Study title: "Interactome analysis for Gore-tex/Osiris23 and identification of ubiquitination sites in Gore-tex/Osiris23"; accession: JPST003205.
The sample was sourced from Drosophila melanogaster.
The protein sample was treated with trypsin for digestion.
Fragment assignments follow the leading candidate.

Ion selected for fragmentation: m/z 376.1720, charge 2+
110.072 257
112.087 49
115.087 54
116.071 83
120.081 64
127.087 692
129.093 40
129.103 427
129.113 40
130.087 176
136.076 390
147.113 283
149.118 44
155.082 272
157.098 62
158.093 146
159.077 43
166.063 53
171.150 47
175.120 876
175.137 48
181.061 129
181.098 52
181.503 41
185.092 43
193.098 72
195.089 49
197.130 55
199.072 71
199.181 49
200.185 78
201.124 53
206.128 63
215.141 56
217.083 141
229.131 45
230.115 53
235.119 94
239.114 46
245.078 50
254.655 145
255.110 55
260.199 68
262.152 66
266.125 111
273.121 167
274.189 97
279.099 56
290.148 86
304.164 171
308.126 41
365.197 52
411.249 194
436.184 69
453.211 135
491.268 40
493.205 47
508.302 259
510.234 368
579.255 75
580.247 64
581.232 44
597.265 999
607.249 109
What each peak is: R-NH3 immonium = 112.087, a2 = 127.087, R immonium = 129.113, Y immonium = 136.076, b2 = 155.082, int PS-CO = 157.098, y1-NH3 = 158.093, y1 = 175.120, int PS = 185.092, y2-NH3 = 273.121, int YD = 279.099, y2 = 290.148, int SGY = 308.126, y3-NH3 = 436.184, y3 = 453.211, y4-NH3 = 493.205, y4 = 510.234, y5-H2O = 579.255, y5 = 597.265
Putative IDs:
1. GPSGYDR (0.99)
Mods: none | Calculated mass: 750.3297 Da | Precursor mass error: -0.3 ppm | Species: Drosophila melanogaster | Order not fixed by the main ion series: G1-P2